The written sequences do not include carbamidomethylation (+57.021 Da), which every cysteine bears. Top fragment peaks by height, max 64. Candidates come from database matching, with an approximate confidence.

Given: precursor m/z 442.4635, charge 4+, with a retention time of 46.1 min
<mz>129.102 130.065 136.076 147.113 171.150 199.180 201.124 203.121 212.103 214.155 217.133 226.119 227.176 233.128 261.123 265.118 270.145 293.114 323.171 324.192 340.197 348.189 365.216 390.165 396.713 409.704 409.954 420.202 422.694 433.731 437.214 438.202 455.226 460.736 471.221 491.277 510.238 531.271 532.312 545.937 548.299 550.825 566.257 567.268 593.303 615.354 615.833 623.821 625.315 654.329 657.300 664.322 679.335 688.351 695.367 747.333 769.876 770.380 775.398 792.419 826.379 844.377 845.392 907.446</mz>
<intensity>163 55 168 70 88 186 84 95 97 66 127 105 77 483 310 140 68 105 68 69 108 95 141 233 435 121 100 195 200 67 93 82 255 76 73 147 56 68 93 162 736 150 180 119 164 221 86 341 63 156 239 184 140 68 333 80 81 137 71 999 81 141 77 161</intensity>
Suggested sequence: MPYEPNKDPFGGMRK
P(correct): 0.99
Not ruled out: nothing close
PTMs: none; Chemical formula: C78H119N21O22S2; Error: -1.8 ppm
What each peak is: y1-H2O at 129.102, imm(Y) at 136.076, y1 at 147.113, int PNK at 340.197, y6²⁺ at 348.189, int PYE at 390.165, y7²⁺ at 396.713, y14⁴⁺ at 409.704, y14⁴⁺+i at 409.954, int PNKD at 455.226, y4 at 491.277, y5-NH3 at 531.271, y14³⁺ at 545.937, y5 at 548.299, y11²⁺ at 623.821, y12-H2O²⁺ at 679.335, y12²⁺ at 688.351, y6 at 695.367, y13²⁺ at 769.876, y13²⁺+i at 770.380, y7-NH3 at 775.398, y7 at 792.419, y8 at 907.446

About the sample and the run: Sample: Homo sapiens. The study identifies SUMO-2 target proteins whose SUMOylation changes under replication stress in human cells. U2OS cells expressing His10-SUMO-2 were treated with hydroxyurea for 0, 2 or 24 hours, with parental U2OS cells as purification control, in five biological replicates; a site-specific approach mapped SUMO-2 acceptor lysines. Sample details: strain: U2OS; treatment: hydroxyurea; time: 2 h; extract: His10-SUMO-2 conjugate purification (denaturing). enzyme=trypsin. Tandem mass spectra were obtained by HCD.